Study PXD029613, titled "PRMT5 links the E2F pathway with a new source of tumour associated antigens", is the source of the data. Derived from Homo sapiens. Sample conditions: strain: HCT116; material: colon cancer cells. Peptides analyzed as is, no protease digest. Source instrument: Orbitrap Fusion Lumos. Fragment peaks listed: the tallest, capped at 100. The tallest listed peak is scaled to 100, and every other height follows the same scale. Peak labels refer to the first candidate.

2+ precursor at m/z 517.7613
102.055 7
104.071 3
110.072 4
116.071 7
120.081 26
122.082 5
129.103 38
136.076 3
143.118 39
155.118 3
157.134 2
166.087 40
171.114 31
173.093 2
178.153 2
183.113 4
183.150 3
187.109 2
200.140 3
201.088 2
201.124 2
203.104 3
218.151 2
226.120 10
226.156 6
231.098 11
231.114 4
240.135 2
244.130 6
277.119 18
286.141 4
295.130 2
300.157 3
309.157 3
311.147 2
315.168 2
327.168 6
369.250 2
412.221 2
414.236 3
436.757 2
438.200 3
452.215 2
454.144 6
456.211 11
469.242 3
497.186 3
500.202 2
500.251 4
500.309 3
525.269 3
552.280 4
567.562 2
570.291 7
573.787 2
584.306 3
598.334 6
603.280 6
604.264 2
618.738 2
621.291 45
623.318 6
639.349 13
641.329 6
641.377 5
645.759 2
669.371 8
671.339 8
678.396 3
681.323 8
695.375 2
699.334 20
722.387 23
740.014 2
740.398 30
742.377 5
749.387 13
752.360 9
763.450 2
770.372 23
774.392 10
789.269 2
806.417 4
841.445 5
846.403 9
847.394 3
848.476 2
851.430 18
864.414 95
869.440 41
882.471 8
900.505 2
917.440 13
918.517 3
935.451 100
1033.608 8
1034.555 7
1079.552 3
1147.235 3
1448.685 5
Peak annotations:
166.087  y1
295.130  y2
621.291  y5
749.387  y6
864.414  y7
935.451  y8
171.114  b2
286.141  b3
414.236  b4
639.349  b6
740.398  b7
869.440  b8
277.119  y2-H2O
603.280  y5-H2O
604.264  y5-NH3
846.403  y7-H2O
847.394  y7-NH3
917.440  y8-H2O
722.387  b7-H2O
851.430  b8-H2O
143.118  a2
841.445  a8
203.104  int. TE-CO
226.120  int. PQ
226.156  int. KP
231.098  int. TE
244.130  int. DK
309.157  int. PQT-H2O
315.168  int. ADK
327.168  int. PQT
412.221  int. ADKP
456.211  int. PQTE
469.242  int. DKPQ
102.055  imm. E
120.081  imm. F
Match: VADKPQTEF
ID confidence: 99%
Monoisotopic mass: 1033.5080 Da | Matched intensity: 67% | Cleavages seen: 7 of 8 | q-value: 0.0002 | Protein: Tripartite motif-containing protein 72 (TRIM72, Q6ZMU5) | Protein's organism: Homo sapiens | Measured neutral mass: 1033.508 Da | Order not shown by the fragments: P5-Q6